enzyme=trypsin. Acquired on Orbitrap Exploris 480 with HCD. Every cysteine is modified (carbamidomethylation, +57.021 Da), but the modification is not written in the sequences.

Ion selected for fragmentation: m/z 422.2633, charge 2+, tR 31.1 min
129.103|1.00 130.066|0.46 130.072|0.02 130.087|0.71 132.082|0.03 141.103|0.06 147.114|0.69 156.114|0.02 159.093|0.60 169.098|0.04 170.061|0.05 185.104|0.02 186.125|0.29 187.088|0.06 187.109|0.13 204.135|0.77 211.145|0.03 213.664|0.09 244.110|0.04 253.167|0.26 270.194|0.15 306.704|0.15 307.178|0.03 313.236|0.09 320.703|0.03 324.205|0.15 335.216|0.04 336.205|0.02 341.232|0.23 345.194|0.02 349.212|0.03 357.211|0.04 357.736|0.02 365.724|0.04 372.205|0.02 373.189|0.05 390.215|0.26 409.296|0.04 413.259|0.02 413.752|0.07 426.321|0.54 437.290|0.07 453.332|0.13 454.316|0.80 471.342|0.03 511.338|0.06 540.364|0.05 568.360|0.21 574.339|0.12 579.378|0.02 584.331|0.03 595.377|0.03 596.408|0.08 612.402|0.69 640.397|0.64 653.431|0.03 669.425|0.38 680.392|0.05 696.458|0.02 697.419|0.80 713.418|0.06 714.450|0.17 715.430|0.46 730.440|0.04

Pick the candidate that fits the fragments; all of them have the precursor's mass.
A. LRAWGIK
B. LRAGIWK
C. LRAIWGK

C, i.e. LRAIWGK. The counts of b and y ions that match are 9 for A, 9 for B and 13 for C.

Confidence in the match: firm
Fragment matches: 147.114: y1 | 204.135: y2 | 390.215: y3 | 574.339: y5 | 730.440: y6 | 365.724: y6²⁺ | 270.194: b2 | 341.232: b3 | 454.316: b4 | 640.397: b5 | 320.703: b5²⁺ | 697.419: b6 | 349.212: b6²⁺ | 129.103: y1-H2O | 130.087: y1-NH3 | 186.125: y2-H2O | 187.109: y2-NH3 | 372.205: y3-H2O | 373.189: y3-NH3 | 713.418: y6-NH3 | 357.211: y6-NH3²⁺ | 253.167: b2-NH3 | 324.205: b3-NH3 | 437.290: b4-NH3 | 680.392: b6-NH3 | 313.236: a3 | 426.321: a4 | 612.402: a5 | 669.425: a6 | 413.259: precursor-H2O²⁺ | 413.752: precursor-NH3²⁺ | 244.110: int(WG) | 159.093: W immonium